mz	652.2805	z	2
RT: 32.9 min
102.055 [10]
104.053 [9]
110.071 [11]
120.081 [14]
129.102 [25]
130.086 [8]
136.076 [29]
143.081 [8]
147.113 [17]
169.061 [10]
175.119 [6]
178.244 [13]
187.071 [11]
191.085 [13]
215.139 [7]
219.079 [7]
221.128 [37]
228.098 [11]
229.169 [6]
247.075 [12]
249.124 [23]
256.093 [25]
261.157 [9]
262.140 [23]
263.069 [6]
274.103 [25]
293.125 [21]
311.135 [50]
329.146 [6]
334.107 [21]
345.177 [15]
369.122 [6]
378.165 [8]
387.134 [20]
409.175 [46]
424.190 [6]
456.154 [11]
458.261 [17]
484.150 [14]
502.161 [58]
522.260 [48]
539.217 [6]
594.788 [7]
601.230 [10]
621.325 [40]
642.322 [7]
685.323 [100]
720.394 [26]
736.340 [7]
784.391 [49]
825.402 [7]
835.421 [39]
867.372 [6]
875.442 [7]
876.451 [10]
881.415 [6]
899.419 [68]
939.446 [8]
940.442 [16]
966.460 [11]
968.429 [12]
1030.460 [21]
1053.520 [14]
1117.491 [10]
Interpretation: EGSMDVYLM[Oxidation]DK
Reliability: near certain, 99%
Calculated monoisotopic mass: 1302.5472 Da
Error: -0.6 ppm
Matched intensity: 71%
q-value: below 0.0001
Observed mass: 1302.546 Da
Stretches of unproven order: E1-G2
Ion assignments:
- 147.113: y1
- 262.140: y2
- 409.175: y3
- 522.260: y4
- 685.323: y5
- 784.391: y6
- 899.419: y7
- 1030.460: y8
- 1117.491: y9
- 187.071: b2
- 274.103: b3
- 129.102: y1-H2O
- 130.086: y1-NH3
- 345.177: y3-CH4SO
- 458.261: y4-CH4SO
- 621.325: y5-CH4SO
- 720.394: y6-CH4SO
- 835.421: y7-CH4SO
- 881.415: y7-H2O
- 966.460: y8-CH4SO
- 169.061: b2-H2O
- 256.093: b3-H2O
- 387.134: b4-H2O
- 502.161: b5-H2O
- 601.230: b6-H2O
- 102.055: a1
- 191.085: int SM-CO
- 219.079: int SM
- 247.075: int MD
- 263.069: int M[Oxidation]D
- 334.107: int SMD
- 378.165: int DVY
- 424.190: int YLM[Oxidation]
- 539.217: int YLM[Oxidation]D
- 104.053: M immonium
- 136.076: Y immonium

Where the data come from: Sample origin: Prevotella intermedia ATCC 25611 = DSM 20706. Sample details: strain: ATCC 25611. Cleaved with trypsin. Instrument: Orbitrap Fusion Lumos.